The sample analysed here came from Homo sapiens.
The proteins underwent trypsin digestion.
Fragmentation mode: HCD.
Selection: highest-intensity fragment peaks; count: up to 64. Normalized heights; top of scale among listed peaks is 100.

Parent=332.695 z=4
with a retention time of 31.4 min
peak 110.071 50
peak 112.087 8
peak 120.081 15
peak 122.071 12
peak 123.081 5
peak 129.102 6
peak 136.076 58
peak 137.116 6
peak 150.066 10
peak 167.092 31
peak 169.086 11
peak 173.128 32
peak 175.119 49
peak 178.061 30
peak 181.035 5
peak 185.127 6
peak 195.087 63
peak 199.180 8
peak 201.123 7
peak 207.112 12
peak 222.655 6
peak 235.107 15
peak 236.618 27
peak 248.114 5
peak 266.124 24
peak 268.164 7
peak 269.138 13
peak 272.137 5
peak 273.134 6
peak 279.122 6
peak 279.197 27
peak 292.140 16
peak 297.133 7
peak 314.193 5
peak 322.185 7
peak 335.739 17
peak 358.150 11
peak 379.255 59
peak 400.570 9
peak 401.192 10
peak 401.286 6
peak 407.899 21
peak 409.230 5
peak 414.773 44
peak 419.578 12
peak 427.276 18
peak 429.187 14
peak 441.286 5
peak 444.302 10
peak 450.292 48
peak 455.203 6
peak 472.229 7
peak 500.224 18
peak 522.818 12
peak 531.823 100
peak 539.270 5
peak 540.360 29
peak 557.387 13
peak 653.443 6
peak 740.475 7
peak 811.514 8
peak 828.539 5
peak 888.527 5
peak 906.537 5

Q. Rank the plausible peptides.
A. AGHYAASIIIRR [99%]

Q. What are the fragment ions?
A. {"immonium H": 110.071, "immonium R-NH3": 112.087, "immonium Y": 136.076, "int(GH-CO)": 167.092, "int(SI-CO)": 173.128, "y1": 175.119, "int(GH)": 195.087, "int(SI)": 201.123, "int(YA-CO)": 207.112, "y3^2+": 222.655, "int(YA)": 235.107, "b3-H2O": 248.114, "b3": 266.124, "y4^2+": 279.197, "y2-NH3": 314.193, "y5^2+": 335.739, "int(GHY)": 358.150, "y6^2+": 379.255, "y10^3+": 400.570, "a4": 401.192, "y7^2+": 414.773, "y11^3+": 419.578, "y3-NH3": 427.276, "b4": 429.187, "y8-H2O^2+": 441.286, "y3": 444.302, "y8^2+": 450.292, "a5": 472.229, "b5": 500.224, "y9-H2O^2+": 522.818, "y9^2+": 531.823, "y4-NH3": 540.360, "y4": 557.387, "y5-NH3": 653.443, "y6-NH3": 740.475, "y7-NH3": 811.514, "y7": 828.539}

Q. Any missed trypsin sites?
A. 1, after R11.

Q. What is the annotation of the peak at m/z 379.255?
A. The peak at m/z 379.255 is the ion y6^2+, which here means the last 6 residues (SIIIRR), charge 2+.

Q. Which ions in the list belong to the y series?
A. y1, y3, y4, y5, y6, y7, y8, y9, y10 and y11.

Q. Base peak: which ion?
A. Identity of m/z 531.823: y9^2+ - the last 9 residues (YAASIIIRR), charge 2+.